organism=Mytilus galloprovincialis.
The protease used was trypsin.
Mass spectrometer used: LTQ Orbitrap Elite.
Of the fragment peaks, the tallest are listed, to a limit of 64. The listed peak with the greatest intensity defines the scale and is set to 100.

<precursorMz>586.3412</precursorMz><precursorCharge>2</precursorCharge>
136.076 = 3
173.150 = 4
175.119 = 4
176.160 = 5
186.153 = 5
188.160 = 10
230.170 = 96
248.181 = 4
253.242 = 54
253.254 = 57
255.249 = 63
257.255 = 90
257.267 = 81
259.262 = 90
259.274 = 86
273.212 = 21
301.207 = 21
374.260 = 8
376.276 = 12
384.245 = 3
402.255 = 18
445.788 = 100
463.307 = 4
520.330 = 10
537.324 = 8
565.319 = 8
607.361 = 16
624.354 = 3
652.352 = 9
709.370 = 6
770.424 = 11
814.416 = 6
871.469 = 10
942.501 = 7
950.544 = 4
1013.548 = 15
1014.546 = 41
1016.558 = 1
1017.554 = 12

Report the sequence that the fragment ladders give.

The 2+ precursor ion, m/z 586.3412, has neutral mass 1170.668 Da.

Beginning at water plus a proton (19.018), read the y ions from the C-terminus:
y1 376.276: +357.258 = K(+229.16)
y2 463.307: +87.031 = S
y3 520.330: +57.023 = G
y4 607.361: +87.031 = S
y5 770.424: +163.063 = Y
y6 871.469: +101.045 = T
Last y ion to MH+: 300.21 = A with the terminal +229.16

The b series is read from the N-terminus and starts from a proton (1.007):
b1 301.207: +300.200 = A with the terminal +229.16
b2 402.255: +101.048 = T
b3 565.319: +163.064 = Y
b4 652.352: +87.033 = S
b5 709.370: +57.018 = G
From the final b ion to the whole peptide (MH+ minus water): 444.29 = a gap consistent with K(+229.16) + S

The spectrum matches [TMT6plex]-ATYSGSK[TMT6plex], whose calculated mass is 1170.665 Da.

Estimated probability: 0.99
Interpreted peaks:
230.170 → whole tag
301.207 → b1+
273.212 → a1+
402.255 → b2+
607.361 → y4+
376.276 → y1+
770.424 → y5+
871.469 → y6+
520.330 → y3+
652.352 → b4+
565.319 → b3+
537.324 → a3+
374.260 → a2+
709.370 → b5+
463.307 → y2+
384.245 → b2-H2O+
624.354 → a4+
136.076 → Y immonium